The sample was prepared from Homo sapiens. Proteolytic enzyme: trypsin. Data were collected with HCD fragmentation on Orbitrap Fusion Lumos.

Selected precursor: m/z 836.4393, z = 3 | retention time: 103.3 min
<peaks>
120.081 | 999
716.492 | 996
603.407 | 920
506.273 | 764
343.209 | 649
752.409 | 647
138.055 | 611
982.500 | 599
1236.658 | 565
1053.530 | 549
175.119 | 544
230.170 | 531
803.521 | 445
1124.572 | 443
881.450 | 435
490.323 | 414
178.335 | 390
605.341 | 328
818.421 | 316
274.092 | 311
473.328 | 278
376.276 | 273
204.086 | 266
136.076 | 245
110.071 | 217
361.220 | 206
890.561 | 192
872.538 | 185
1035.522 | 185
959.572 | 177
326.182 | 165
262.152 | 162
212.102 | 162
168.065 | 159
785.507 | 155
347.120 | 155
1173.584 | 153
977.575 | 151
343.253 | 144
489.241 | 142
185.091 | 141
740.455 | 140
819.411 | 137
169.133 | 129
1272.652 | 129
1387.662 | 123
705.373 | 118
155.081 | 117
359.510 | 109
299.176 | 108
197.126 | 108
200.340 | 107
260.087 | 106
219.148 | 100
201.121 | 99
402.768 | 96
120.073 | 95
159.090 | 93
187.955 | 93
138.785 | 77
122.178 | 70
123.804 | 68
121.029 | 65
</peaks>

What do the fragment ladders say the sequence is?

The uncharged mass of the precursor at m/z 836.4393 (3+) is 2506.296 Da.

y series, reading in from the C-terminus, initial value water plus a proton (19.018):
y1 175.119: +156.101 = R
y3 343.209: +168.090 = possibly A + P
y4 506.273: +163.064 = Y
y5 605.341: +99.068 = V
y6 752.409: +147.068 = F
y7 881.450: +129.041 = E
y8 982.500: +101.050 = T
y9 1053.530: +71.030 = A
y10 1124.572: +71.042 = A
What remains between the final y ion and the whole peptide (MH+)? 1382.73 = an open gap

We read the b series from the N-terminus, starting from a proton (1.007):
b1 343.253: +342.246 = L/I with the terminal +229.16
b2 490.323: +147.070 = F
b3 603.407: +113.084 = L/I
b4 716.492: +113.085 = L/I
b5 803.521: +87.029 = S
b6 890.561: +87.040 = S
b(n) 1236.658: +346.097 = possibly C(+57.02) + W

Given the precursor mass, the b ion at 1236.658 and the y ion at 1124.572 break bonds that are 147.08 apart: F

From these steps alone: [+229.1629]-LFLLSS[346.097 Da]FAATEFVY[168.090 Da]R. L is written for L/I.

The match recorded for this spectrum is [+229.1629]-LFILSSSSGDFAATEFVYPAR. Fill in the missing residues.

SSGD weighs 346.112, for the gap of 346.097.
PA weighs 168.090, for the gap of 168.090.
Calculated mass 2506.295 Da; observed 2506.296 Da.

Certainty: confident, 99%
Fragment annotation:
y1: 175.12
y3: 343.21
y4: 506.27
y5: 605.34
y6: 752.41
y7: 881.45
y8: 982.50
y9: 1053.53
y10: 1124.57
b1: 343.25
b2: 490.32
b3: 603.41
b4: 716.49
b5: 803.52
b6: 890.56
b10: 1236.66
y3-NH3: 326.18
y4-NH3: 489.24
y9-H2O: 1035.52
b5-H2O: 785.51
b6-H2O: 872.54
b7-H2O: 959.57
int. LS: 201.12
int. SGD: 260.09
int. SSGD: 347.12
imm(F): 120.08
imm(Y): 136.08
intact tag: 230.17